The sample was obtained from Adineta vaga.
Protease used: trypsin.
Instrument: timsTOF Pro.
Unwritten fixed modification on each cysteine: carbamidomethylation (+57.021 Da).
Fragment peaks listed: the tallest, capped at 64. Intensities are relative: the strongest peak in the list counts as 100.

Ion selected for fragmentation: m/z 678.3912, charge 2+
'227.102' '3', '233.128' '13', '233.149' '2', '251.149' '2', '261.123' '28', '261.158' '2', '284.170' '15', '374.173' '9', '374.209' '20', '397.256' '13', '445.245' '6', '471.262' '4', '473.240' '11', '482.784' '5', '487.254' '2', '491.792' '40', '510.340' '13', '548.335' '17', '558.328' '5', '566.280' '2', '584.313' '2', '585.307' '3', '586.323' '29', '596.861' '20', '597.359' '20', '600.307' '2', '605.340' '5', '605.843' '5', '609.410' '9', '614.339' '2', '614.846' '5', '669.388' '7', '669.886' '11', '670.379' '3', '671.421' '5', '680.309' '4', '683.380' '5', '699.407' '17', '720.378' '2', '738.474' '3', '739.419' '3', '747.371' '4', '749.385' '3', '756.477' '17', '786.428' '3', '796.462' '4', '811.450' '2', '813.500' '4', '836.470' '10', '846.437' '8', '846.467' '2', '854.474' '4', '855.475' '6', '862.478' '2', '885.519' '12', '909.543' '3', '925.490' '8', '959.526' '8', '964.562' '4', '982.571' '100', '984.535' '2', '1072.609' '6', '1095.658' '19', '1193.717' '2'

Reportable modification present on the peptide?
No modifications to list.

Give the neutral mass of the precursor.
In daltons, 1354.768, from (m/z − 1.00728) × 2.

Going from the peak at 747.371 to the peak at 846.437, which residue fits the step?
That is a gap of 99.066, so it matches valine (V) (residue mass 99.068).

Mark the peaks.
982.571: y8 | 491.792: y8++ | 586.323: internal PEFVI | 261.123: b2 | 597.359: y10++ 13C | 596.861: y10++ | 374.209: b3 | 1095.658: y9 | 756.477: y6 | 548.335: y9++ | 699.407: internal PEFVII | 284.170: y2 | 233.128: a2 | 397.256: y3 | 510.340: y4 | 885.519: y7 | 473.240: internal PEFV | 669.886: precursor-NH3++ | 609.410: y5 | 374.173: internal PEF | 959.526: b8 | 846.437: b7 | 669.388: precursor-H2O++ | 1072.609: b9 | 605.843: b10++ 13C | 605.340: b10++ | 482.784: y8-H2O++ | 683.380: internal PLPEFV | 964.562: y8-H2O | 747.371: b6 | 471.262: b4 | 227.102: internal PE | 251.149: internal IH | 487.254: internal LPEF | 600.307: b5 | 584.313: internal PLPEF

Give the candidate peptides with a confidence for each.
YPLPEFVIIHK, probability 99%

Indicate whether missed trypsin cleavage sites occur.
No missed sites.